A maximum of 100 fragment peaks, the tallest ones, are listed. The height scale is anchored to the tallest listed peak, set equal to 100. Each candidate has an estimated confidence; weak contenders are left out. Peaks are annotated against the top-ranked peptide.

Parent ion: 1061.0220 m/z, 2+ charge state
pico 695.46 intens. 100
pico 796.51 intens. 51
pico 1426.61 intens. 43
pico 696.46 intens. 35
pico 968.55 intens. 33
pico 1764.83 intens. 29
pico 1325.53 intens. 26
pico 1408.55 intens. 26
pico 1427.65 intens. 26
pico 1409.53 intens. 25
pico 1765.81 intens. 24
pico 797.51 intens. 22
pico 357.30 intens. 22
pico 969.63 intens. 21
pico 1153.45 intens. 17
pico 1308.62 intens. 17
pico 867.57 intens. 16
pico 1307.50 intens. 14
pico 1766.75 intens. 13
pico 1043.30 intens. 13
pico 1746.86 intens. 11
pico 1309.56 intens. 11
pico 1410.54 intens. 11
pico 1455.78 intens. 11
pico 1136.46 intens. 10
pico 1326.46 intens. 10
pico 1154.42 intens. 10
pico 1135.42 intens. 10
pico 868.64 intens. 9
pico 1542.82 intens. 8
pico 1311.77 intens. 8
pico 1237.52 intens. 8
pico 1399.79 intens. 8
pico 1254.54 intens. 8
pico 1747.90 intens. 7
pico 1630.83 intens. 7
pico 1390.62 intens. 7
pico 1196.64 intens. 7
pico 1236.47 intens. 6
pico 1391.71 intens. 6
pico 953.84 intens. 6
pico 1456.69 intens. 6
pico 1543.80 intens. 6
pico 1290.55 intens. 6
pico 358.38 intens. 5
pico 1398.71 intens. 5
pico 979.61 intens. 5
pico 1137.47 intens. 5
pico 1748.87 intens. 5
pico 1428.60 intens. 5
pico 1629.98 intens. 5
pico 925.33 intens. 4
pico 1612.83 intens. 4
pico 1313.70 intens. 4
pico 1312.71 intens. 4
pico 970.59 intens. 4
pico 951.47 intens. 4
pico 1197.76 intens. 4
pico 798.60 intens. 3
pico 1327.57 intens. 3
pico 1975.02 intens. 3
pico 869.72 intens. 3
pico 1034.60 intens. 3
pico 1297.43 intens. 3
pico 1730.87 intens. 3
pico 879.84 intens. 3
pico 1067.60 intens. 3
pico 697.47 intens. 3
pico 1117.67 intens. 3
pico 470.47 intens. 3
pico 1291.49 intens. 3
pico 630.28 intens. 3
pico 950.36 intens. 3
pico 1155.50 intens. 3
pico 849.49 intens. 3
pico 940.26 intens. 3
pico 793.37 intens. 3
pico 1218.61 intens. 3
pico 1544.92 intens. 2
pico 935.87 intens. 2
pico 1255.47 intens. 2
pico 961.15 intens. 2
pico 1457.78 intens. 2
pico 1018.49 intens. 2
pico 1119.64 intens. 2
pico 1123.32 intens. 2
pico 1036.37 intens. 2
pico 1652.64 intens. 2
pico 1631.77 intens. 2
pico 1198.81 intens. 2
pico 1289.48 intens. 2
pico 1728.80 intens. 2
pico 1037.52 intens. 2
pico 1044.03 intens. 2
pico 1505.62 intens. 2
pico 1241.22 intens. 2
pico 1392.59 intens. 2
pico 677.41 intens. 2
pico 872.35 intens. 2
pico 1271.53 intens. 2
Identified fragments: 357.30 [y3], 470.47 [y4], 695.46 [y6], 796.51 [y7], 867.57 [y8], 968.55 [y9], 1067.60 [y10], 1196.64 [y11], 1311.77 [y12], 1398.71 [y13], 1455.78 [y14], 1542.82 [y15], 1629.98 [y16], 925.33 [b9], 1153.45 [b11], 1254.54 [b12], 1325.53 [b13], 1426.61 [b14], 1764.83 [b17], 1975.02 [b19], 677.41 [y6-H2O], 849.49 [y8-H2O], 951.47 [y9-NH3], 1612.83 [y16-NH3], 793.37 [b8-NH3], 1036.37 [b10-H2O], 1135.42 [b11-H2O], 1136.46 [b11-NH3], 1236.47 [b12-H2O], 1237.52 [b12-NH3], 1307.50 [b13-H2O], 1308.62 [b13-NH3], 1408.55 [b14-H2O], 1505.62 [b15-H2O], 1746.86 [b17-H2O], 358.38 [y3 M+1], 696.46 [y6 M+1], 797.51 [y7 M+1], 868.64 [y8 M+1], 969.63 [y9 M+1], 1137.47 [b11-NH3 M+1], 1154.42 [b11 M+1], 1197.76 [y11 M+1], 1255.47 [b12 M+1], 1309.56 [b13-NH3 M+1], 1312.71 [y12 M+1], 1326.46 [b13 M+1], 1409.53 [b14-H2O M+1], 1427.65 [b14 M+1], 1456.69 [y14 M+1], 1543.80 [y15 M+1], 1765.81 [b17 M+1]
Candidates:
- NTFESSGSDEVTATPQIPIK | confident
Theoretical neutral mass: 2120.0273 Da; Error: +1.0 ppm; Bond coverage: 14 of 19

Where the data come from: Organisms in this study: Bathymodiolus thermophilus and Bathymodiolus azoricus. Experimental condition: material: gill tissue. Digest: trypsin. MS2 resolution: low (0.5 m/z tolerance).